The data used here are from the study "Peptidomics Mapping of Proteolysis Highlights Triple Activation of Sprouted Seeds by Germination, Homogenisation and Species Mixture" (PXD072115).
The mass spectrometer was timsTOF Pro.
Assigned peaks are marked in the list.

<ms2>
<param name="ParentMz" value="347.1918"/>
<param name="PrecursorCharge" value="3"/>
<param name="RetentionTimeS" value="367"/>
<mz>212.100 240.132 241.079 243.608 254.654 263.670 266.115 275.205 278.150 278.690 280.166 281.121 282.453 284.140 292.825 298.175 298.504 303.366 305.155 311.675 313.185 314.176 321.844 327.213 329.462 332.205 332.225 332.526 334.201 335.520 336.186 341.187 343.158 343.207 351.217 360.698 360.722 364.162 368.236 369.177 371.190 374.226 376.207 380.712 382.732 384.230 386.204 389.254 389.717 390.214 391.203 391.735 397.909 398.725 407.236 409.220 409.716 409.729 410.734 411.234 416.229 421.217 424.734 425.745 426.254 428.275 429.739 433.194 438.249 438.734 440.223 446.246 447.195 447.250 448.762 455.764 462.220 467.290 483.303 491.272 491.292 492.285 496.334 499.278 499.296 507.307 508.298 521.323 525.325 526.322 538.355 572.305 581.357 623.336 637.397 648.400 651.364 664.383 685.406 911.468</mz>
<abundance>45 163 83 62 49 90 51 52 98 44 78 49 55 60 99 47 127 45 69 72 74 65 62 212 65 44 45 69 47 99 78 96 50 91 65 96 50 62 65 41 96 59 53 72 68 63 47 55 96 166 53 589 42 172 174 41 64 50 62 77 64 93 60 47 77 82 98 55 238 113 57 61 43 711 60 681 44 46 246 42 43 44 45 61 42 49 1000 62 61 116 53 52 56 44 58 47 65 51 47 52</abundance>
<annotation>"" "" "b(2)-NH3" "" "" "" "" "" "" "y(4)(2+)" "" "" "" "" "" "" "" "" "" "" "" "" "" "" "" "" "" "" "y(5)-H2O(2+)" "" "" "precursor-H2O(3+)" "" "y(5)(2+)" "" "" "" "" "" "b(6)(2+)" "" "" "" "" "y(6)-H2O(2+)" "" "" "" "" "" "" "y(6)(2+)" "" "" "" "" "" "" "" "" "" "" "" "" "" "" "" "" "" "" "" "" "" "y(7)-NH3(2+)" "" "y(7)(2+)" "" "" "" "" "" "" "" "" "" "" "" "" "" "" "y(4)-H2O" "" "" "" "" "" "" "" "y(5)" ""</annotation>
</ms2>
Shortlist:
1) EQPERPKR	firm, 98%
Bonds covered: 5 of 7
Protein match: Late embryogenesis abundant protein D-34-like (LOC101501996, A0A1S2XXH2)
Taxon: Cicer arietinum